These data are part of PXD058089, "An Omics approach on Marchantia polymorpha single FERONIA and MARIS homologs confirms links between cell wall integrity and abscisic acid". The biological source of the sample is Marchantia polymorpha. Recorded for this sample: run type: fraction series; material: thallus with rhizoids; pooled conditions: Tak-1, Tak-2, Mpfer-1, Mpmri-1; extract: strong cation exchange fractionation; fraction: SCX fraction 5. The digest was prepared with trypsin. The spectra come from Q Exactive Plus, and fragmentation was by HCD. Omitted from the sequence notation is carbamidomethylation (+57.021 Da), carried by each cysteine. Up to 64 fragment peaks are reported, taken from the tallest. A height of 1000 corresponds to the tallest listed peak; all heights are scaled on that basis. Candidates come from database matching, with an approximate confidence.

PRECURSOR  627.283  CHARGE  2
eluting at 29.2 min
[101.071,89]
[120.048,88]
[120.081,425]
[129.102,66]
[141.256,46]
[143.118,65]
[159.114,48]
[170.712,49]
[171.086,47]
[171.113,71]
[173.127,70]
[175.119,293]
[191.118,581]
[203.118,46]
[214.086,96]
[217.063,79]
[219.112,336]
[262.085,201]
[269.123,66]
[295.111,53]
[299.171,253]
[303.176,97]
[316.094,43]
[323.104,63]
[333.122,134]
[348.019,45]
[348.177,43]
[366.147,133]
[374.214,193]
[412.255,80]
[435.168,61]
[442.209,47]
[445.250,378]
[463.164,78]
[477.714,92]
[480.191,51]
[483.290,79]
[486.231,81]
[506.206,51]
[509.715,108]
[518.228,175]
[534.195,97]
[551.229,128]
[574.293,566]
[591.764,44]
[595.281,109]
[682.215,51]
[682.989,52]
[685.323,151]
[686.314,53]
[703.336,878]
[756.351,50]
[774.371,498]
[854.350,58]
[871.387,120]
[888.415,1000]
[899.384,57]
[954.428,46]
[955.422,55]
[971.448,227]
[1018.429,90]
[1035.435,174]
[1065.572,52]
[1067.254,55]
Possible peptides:
#1 AFM[Oxidation]NAEEAAQR: 99%
Mods: oxidation on M3; Explained intensity: 76%; Bond coverage: 10 of 10; Precursor neutral mass: 1252.551 Da; Residues the ladder does not order: none
Assigned peaks: y1 175.119, y2 303.176, y3 374.214, y4 445.250, y5 574.293, y6 703.336, y7 774.371, y8 888.415, y9^2+ 518.228, y10^2+ 591.764, b2 219.112, b3 366.147, b4 480.191, b5 551.229, y6-H2O 685.323, y6-NH3 686.314, y8-NH3 871.387, y9-CH4SO 971.448, y9-NH3 1018.429, y9-CH4SO^2+ 486.231, y9-NH3^2+ 509.715, b4-NH3 463.164, b5-NH3 534.195, a2 191.118, precursor-CH4SO^2+ 595.281, internal M[Oxidation]N 262.085, internal FM[Oxidation] 295.111, internal M[Oxidation]NA 333.122, Imm-Q 101.071, Imm-F 120.081